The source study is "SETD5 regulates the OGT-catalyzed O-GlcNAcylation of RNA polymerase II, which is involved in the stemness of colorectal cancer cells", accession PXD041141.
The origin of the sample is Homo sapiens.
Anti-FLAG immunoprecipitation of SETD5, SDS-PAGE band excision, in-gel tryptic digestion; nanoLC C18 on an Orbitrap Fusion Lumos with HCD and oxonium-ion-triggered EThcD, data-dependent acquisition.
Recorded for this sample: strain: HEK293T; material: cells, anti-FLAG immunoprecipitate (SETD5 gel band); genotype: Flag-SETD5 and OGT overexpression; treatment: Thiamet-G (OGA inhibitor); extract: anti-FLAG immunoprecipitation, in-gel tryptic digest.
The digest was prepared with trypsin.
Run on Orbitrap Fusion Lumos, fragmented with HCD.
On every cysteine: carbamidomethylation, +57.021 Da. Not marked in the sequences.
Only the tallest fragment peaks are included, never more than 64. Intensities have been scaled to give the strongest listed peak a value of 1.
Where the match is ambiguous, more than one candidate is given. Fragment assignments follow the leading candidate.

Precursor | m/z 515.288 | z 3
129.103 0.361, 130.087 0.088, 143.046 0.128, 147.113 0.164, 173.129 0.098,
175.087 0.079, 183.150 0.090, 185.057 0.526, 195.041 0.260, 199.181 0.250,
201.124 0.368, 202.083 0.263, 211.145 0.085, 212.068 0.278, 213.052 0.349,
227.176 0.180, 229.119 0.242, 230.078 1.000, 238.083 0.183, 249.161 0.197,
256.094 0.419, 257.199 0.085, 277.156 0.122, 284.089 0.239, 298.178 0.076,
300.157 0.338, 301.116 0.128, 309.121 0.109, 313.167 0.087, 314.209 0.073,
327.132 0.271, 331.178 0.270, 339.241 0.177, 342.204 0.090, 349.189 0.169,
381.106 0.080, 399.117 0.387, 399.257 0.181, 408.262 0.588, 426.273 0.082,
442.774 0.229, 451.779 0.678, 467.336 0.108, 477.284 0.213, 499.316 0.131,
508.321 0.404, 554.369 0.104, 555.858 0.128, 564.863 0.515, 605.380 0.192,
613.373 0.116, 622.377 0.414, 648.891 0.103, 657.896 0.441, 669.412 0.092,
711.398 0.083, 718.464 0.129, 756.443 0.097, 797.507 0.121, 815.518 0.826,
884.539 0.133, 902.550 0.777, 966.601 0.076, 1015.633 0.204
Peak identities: y1 +K = 147.113 | y2 +W[+15.9949] = 349.189 | y3 +K = 477.284 | y4 +K = 605.380 | y5 +L = 718.464 | y6 +P = 815.518 | y6^2+ = 408.262 | y7 +S = 902.550 | y7^2+ = 451.779 | y8 +L = 1015.633 | y8^2+ = 508.321 | y9^2+ +L = 564.863 | y10^2+ +D = 622.377 | y11^2+ +A = 657.896 | b2 +DN = 230.078 | b3 +A = 301.116 | y1-18 = 129.103 | y1-17 = 130.087 | y2-18 = 331.178 | y7-18 = 884.539 | y7-18^2+ = 442.774 | y8-18^2+ = 499.316 | y9-18^2+ = 555.858 | y10-18^2+ = 613.373 | y11-18^2+ = 648.891 | b2-18 = 212.068 | b2-17 = 213.052 | b3-17 = 284.089 | b4-17 = 399.117 | a2 = 202.083 | int. LS-28 = 173.129 | int. PL-28 = 183.150 | int. LL-28 = 199.181 | int. LS = 201.124 | int. PL = 211.145 | int. LL = 227.176 | int. DL = 229.119 | int. KK = 257.199 | int. LSP = 298.178 | int. ADL = 300.157 | int. LLS = 314.209 | int. PLK = 339.241 | int. DLL = 342.204 | int. SPLK = 426.273 | int. PLKK = 467.336 | int. PLKKW[+15.9949] = 669.412
Candidate: DNADLLSPLKKW[+15.9949]K
Confidence: 90%
Runners-up: none close
PTMs: oxidation on W12 | Molecular formula: C70H114N18O21 | Theoretical neutral mass: 1542.8406 Da | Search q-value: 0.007